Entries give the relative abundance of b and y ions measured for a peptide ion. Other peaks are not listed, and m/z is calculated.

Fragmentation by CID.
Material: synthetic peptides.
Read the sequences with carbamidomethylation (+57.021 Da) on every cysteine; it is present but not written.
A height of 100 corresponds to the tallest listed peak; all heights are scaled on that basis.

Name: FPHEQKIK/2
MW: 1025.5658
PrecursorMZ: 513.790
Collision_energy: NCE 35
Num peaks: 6
245.128 1 b2
391.730 100 y6++
440.256 8 y7++
645.393 3 y5
782.452 4 y6
880.468 2 b7

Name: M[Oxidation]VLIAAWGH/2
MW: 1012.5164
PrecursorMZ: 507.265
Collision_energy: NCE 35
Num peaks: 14
156.077 2 y1
213.098 9 y2
247.111 41 b2
360.195 73 b3
399.178 14 y3
470.215 27 y4
473.279 30 b4
541.252 75 y5
544.316 12 b5
615.353 9 b6
654.336 93 y6
767.420 100 y7
801.433 5 b7
866.488 2 y8

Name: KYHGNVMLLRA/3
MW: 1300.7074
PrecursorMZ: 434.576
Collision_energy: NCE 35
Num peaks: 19
236.666 3 y4++
246.156 3 y2
292.166 9 b2
300.648 7 b5++
302.186 8 y5++
350.182 42 b6++
351.720 2 y6++
359.240 33 y3
415.703 41 b7++
472.324 100 y4
505.782 3 y9++
528.787 2 b9++
587.313 7 y10++
600.289 4 b5
603.365 41 y5
606.837 9 b10++
699.357 9 b6
702.433 4 y6
830.398 2 b7

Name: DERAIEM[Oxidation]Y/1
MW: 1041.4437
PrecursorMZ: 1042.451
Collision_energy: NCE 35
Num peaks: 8
401.178 3 b3
472.215 2 b4
571.243 2 y4
585.299 3 b5
714.342 31 b6
798.381 13 y6
861.377 8 b7
927.424 100 y7

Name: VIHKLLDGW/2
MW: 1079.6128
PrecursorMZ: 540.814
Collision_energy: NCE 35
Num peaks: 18
205.097 5 y1
213.160 2 b2
262.119 4 y2
350.219 8 b3
377.146 3 y3
410.258 2 b7++
434.737 100 y7++
438.769 2 b8++
478.314 3 b4
490.230 2 y4
491.279 9 y8++
591.398 3 b5
603.314 3 y5
704.482 8 b6
731.409 14 y6
819.509 6 b7
868.468 21 y7
876.530 5 b8

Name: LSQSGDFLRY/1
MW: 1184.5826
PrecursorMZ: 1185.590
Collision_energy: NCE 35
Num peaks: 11
451.266 1 y3
588.262 1 b6
598.335 100 y4
713.362 3 y5
735.331 2 b7
770.383 3 y6
848.415 2 b8
857.415 7 y7
985.474 5 y8
1004.516 41 b9
1072.506 3 y9